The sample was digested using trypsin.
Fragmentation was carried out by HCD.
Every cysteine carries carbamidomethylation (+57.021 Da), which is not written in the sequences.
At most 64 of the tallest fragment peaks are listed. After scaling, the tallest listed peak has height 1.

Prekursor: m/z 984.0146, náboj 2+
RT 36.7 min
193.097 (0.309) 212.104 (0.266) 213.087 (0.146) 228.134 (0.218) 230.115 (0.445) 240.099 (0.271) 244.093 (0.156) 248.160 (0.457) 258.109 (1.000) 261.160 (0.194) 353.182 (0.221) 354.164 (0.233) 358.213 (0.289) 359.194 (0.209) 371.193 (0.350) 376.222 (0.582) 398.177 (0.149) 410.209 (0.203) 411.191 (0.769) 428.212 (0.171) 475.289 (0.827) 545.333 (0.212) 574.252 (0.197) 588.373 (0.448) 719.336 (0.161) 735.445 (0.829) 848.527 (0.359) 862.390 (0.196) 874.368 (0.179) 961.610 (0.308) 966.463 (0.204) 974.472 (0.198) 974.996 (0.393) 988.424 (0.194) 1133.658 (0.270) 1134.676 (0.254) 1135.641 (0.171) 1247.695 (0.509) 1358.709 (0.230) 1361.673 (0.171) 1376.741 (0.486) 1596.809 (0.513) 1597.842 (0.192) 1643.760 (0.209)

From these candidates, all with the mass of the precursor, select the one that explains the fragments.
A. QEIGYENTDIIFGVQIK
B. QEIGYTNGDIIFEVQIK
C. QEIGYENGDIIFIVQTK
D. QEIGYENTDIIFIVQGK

The answer is C. A count of matched b and y ions gives 7 for A, 5 for B, 14 for C and 7 for D.

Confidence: 0.99
Annotation: internal VQ at 228.13, a2 at 230.12, b2-H2O at 240.10, internal EN at 244.09, y2 at 248.16, b2 at 258.11, internal IF at 261.16, b3-H2O at 353.18, b3-NH3 at 354.16, y3-H2O at 358.21, y3-NH3 at 359.19, b3 at 371.19, y3 at 376.22, b4-H2O at 410.21, b4-NH3 at 411.19, b4 at 428.21, y4 at 475.29, b5-NH3 at 574.25, y5 at 588.37, y6 at 735.45, y7 at 848.53, b8-NH3 at 874.37, y8 at 961.61, prec-H2O++ at 975.00, y10 at 1133.66, y11 at 1247.70, y12 at 1376.74, y14 at 1596.81